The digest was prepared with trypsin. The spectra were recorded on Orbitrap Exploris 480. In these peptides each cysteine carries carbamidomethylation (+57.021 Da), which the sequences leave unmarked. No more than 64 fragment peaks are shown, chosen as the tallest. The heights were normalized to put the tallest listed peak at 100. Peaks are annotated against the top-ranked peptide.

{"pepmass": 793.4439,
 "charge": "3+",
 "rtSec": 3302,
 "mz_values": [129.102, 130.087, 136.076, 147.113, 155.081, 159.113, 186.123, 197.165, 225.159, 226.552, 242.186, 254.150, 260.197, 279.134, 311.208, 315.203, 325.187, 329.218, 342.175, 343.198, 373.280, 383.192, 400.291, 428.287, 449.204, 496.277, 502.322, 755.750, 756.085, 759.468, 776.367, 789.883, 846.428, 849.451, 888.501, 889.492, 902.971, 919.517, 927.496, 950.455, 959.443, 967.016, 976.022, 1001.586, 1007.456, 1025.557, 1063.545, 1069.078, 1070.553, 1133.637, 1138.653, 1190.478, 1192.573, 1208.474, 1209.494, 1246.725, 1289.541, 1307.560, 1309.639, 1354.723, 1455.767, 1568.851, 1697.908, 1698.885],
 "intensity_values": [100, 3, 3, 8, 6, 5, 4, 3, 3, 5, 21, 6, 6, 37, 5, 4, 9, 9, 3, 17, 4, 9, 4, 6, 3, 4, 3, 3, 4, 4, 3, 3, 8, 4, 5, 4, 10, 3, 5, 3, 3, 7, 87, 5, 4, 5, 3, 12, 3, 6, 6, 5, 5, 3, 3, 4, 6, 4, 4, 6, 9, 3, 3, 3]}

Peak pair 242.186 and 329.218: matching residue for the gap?
That is a gap of 87.032, so it matches serine (S) (residue mass 87.032).

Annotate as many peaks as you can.
* 147.113 = y1 +K
* 260.197 = y2 +L
* 373.280 = y3 +L
* 502.322 = y4 +E
* 759.468 = y6 +KE
* 888.501 = y7 +E
* 1001.586 = y8 +L
* 1138.653 = y9 +H
* 1354.723 = y11 +SE
* 1455.767 = y12 +T
* 1568.851 = y13 +L
* 1697.908 = y14 +E
* 849.451 = y14(2+)
* 927.496 = y16(2+) +GV
* 976.022 = y17(2+) +P
* 1025.557 = y18(2+) +V
* 1069.078 = y19(2+) +S
* 755.750 = y20(3+) +K
* 242.186 = b2 +LK
* 329.218 = b3 +S
* 428.287 = b4 +V
* 129.102 = y1-H2O
* 130.087 = y1-NH3
* 967.016 = y17-H2O(2+)
* 225.159 = b2-NH3
* 311.208 = b3-H2O
* 400.291 = a4
* 155.081 = internal PG
* 254.150 = internal VPG
* 315.203 = internal KSV
* 383.192 = internal PGVE
* 496.277 = internal PGVEL
* 756.085 = y20(3+) 13C

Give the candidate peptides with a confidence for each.
LKSVPGVELTSEHLEKEELLK (high)